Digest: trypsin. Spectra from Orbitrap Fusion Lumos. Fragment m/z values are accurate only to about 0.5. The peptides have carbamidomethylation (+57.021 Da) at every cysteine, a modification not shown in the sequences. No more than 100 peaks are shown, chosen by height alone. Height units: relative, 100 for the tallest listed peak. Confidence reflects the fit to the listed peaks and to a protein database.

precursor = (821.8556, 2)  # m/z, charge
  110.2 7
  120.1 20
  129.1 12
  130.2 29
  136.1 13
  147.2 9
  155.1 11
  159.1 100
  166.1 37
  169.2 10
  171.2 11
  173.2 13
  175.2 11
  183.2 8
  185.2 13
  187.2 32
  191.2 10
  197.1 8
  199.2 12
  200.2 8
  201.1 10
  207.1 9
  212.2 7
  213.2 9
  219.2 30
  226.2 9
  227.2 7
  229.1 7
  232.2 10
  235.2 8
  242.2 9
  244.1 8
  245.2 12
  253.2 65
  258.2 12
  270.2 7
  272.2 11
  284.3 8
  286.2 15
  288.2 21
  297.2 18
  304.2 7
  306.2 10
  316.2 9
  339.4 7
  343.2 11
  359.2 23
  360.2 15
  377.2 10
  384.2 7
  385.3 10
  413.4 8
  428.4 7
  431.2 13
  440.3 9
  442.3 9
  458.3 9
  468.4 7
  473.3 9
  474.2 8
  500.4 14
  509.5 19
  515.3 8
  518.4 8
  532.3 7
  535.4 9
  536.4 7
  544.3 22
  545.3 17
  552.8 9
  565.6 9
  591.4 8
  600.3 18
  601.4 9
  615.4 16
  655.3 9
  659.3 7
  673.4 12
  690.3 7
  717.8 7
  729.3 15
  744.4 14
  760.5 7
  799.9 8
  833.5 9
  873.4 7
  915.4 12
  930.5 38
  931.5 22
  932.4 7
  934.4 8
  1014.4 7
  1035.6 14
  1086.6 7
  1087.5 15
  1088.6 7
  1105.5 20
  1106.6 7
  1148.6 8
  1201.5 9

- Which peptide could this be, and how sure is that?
  M(+15.99)ASAPAQSTDEWVSF [0.99]

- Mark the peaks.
  - y1, 166.1
- y2, 253.2
- b2, 219.2
- b3, 306.2
- b4, 377.2
- b5, 474.2
- b6, 545.3
- b7, 673.4
- b8, 760.5
- b11, 1105.5
- y2-H2O, 235.2
- b2-H2O, 201.1
- b3-H2O, 288.2
- b4-H2O, 359.2
- b7-H2O, 655.3
- b11-H2O, 1087.5
- a2, 191.2
- imm(W), 159.1
- b11 isotope, 1106.6

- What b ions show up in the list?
  b2, b3, b4, b5, b6, b7, b8 and b11.

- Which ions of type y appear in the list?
  y1 and y2.

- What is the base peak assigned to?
  Peak m/z 159.1 -> imm(W): the immonium ion of tryptophan.

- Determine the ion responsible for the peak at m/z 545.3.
  The ion observed at m/z 545.3 is b6. It represents the first 6 residues (MASAPA), charge 1+.